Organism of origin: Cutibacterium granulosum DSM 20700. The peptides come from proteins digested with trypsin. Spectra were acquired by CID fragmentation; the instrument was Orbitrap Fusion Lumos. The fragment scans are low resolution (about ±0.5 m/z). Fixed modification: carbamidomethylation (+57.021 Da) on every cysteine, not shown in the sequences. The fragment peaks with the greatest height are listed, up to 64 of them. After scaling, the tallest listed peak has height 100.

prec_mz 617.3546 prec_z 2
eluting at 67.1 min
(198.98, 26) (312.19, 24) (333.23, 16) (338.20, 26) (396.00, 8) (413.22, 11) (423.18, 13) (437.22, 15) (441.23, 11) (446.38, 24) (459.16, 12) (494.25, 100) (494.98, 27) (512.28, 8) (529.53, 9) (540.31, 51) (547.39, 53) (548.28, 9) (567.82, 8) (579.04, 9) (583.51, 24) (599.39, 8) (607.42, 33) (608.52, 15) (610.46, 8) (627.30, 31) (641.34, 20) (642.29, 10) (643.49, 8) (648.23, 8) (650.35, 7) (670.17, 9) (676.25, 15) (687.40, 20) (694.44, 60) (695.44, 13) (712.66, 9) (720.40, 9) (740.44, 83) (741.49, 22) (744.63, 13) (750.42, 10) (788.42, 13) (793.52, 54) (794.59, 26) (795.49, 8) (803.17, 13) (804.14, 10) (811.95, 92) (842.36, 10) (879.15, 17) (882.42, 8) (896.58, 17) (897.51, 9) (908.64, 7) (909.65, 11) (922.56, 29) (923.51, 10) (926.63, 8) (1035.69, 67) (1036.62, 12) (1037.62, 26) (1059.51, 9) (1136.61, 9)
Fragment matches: 338.20 y2 +YR | 437.22 y3 +V | 494.25 y4 +G | 607.42 y5 +L | 793.52 y6 +W | 922.56 y7 +E | 1035.69 y8 +L | 567.82 y9^2+ +V | 198.98 b2 +VV | 312.19 b3 +L | 441.23 b4 +E | 627.30 b5 +W | 740.44 b6 +L | 896.58 b8 +GV | 1059.51 b9 +Y | 423.18 b4-H2O | 610.46 b5-NH3 | 413.22 a4 | 599.39 a5 | 741.49 b6 M+1 | 794.59 y6 M+1 | 897.51 b8 M+1 | 923.51 y7 M+1 | 1036.62 y8 M+1
Candidates: {"VVLEWLGVYR": "99%"}
PTMs: none
Elemental formula: C60H92N14O14
Precursor mass error: +2.4 ppm
Share of listed intensity explained: 48%
Bond coverage: 9 of 9
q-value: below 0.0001
Precursor neutral mass: 1232.695 Da
Residues the ladder does not order: none